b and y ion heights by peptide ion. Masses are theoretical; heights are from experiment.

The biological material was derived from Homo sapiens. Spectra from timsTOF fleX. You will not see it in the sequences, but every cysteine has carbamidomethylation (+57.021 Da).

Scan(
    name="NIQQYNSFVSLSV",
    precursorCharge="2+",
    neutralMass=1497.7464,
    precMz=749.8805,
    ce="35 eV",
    mass_to_charge=np.array([761.358, 848.390, 995.458, 1094.526, 1181.559]),
    intensity=np.array([730, 112, 651, 999, 573]),
    label=["b6", "b7", "b8", "b9", "b10"]
)

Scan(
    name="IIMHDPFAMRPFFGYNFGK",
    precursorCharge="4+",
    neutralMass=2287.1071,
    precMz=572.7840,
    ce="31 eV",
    mass_to_charge=np.array([685.330, 839.914, 897.427, 912.442, 965.956, 1031.477, 1076.520, 1232.621]),
    intensity=np.array([634, 888, 999, 555, 602, 523, 539, 444]),
    label=["y6", "y14++", "y15++", "b15++", "y16++", "y17++", "y9", "y10"]
)

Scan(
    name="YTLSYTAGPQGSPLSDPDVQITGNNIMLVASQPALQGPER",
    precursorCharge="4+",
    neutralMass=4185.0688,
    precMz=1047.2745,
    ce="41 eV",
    mass_to_charge=np.array([800.383, 857.404, 867.468, 919.483, 954.457, 995.527, 998.518, 1055.060, 1082.515, 1082.559, 1153.596]),
    intensity=np.array([672, 999, 999, 534, 879, 810, 655, 723, 396, 551, 913]),
    label=["b7", "b8", "y8", "y17++", "b9", "y9", "y19++", "y20++", "b10", "y10", "y11"]
)

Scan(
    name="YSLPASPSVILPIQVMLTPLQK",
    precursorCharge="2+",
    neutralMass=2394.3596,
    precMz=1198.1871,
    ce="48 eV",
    mass_to_charge=np.array([902.462, 1015.546, 1057.607, 1267.744, 1466.825]),
    intensity=np.array([886, 999, 725, 596, 210]),
    label=["b9", "b10", "y9", "y11", "b14"]
)

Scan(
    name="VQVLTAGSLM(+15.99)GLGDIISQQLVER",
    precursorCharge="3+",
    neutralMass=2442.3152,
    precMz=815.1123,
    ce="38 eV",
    mass_to_charge=np.array([859.463, 916.483, 952.001, 972.547, 1002.525, 1016.544, 1059.067, 1073.566, 1085.631, 1108.601, 1186.650, 1200.658]),
    intensity=np.array([333, 261, 702, 999, 108, 90, 99, 198, 351, 99, 495, 99]),
    label=["y7", "y17++", "y18++", "y8", "y19++", "b10", "y20++", "b11", "y9", "y21++", "b12", "y10"]
)

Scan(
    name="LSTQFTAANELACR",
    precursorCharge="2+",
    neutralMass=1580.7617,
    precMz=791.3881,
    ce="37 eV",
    mass_to_charge=np.array([678.346, 762.356, 820.420, 833.393, 904.431, 934.463, 1005.478, 1063.505, 1152.547, 1176.589]),
    intensity=np.array([55, 14, 26, 17, 12, 63, 999, 81, 52, 83]),
    label=["b6", "y6", "b8", "y7", "y8", "b9", "y9", "b10", "y10", "b11"]
)

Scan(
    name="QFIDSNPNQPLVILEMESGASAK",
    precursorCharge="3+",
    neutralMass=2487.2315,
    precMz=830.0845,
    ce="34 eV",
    mass_to_charge=np.array([649.315, 892.467, 909.398, 916.416, 1022.482, 1044.474, 1050.518]),
    intensity=np.array([175, 508, 718, 403, 981, 999, 403]),
    label=["y7", "y17++", "y9", "b8", "y10", "b9", "y20++"]
)

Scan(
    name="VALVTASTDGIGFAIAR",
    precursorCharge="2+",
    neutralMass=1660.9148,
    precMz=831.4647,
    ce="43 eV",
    mass_to_charge=np.array([747.451, 919.500, 1020.547, 1028.562, 1107.579]),
    intensity=np.array([999, 488, 666, 621, 866]),
    label=["y7", "y9", "y10", "b11", "y11"]
)